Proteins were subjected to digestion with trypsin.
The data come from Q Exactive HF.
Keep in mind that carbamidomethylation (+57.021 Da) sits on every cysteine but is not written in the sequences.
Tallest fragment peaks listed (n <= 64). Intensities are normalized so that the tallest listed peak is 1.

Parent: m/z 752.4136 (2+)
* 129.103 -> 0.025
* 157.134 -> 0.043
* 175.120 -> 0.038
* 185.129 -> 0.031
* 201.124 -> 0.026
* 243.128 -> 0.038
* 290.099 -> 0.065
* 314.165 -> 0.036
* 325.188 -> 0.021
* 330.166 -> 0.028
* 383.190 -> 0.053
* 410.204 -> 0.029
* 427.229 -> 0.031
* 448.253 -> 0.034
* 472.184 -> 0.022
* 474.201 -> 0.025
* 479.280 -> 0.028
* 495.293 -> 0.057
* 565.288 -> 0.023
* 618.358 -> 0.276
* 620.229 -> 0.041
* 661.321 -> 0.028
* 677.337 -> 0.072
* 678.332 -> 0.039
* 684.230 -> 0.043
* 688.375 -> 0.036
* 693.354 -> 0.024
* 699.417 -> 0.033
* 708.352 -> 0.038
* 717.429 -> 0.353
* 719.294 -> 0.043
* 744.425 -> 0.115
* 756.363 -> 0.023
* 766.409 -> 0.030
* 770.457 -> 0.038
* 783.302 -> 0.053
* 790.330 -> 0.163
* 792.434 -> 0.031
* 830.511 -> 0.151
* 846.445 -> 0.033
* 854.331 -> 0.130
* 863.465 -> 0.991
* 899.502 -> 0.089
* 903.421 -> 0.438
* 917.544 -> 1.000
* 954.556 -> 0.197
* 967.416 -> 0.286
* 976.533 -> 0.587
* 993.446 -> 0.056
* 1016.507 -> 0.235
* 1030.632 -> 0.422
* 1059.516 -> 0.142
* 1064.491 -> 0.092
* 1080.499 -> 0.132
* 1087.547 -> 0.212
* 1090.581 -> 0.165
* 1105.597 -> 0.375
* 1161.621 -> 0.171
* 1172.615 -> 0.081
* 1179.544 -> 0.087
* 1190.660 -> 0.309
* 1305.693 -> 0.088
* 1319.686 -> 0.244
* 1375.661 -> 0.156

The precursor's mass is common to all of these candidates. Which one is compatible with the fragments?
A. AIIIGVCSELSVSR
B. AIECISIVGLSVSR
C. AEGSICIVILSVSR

B fits best. Totals of matched b and y ions: 4 for A, 10 for B and 2 for C.

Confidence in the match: 99%
Matched peaks: 175.120 (y(1)) | 448.253 (y(4)) | 618.358 (y(6)) | 717.429 (y(7)) | 830.511 (y(8)) | 917.544 (y(9)) | 1030.632 (y(10)) | 1190.660 (y(11)) | 185.129 (b(2)) | 474.201 (b(4)) | 699.417 (y(7)-H2O) | 157.134 (a(2))